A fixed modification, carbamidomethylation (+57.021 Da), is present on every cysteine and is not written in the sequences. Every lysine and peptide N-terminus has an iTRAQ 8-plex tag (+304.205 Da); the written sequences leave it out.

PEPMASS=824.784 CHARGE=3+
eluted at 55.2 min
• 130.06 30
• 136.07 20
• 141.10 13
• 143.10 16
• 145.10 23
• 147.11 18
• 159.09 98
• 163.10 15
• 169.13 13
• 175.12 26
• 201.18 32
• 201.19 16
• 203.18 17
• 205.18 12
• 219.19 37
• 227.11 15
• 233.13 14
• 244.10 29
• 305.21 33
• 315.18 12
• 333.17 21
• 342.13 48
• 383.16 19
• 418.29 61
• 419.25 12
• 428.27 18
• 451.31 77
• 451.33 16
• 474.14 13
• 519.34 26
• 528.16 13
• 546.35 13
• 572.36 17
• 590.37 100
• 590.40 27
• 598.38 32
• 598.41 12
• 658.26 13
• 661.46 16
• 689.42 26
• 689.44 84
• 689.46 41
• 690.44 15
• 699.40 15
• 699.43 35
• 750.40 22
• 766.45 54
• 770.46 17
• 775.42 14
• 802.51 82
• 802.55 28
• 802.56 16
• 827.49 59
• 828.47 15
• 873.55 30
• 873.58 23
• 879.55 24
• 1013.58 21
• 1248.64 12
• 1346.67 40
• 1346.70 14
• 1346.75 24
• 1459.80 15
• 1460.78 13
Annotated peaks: b(3) 590.37 | imm. W 159.09 | b(4) 689.44 | b(5) 802.51 | y(1) 451.31 | b(1) 418.29 | y(5) 827.49 | y(3) 699.43 | tag ion 305.21 | y(2) 598.38 | b(2) 519.34 | b(6) 873.58 | y(6) 1013.58 | b(3)-H2O 572.36 | y(4) 770.46 | b(11) 1459.80 | b(10) 1346.70
Ranked matches:
1. ITAVLANEDDIWGATFK 0.99
Molecular formula: C99[13C]14H178N26[15N]2O33; Matched intensity: 45%; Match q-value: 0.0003; Order not shown by the fragments: N7-D10

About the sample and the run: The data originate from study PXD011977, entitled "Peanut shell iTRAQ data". The sample derives from Arachis hypogaea. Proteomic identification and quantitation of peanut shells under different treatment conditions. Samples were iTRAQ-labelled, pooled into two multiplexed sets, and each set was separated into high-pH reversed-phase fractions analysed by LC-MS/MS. Enzyme: trypsin. Acquisition was done on TripleTOF 5600.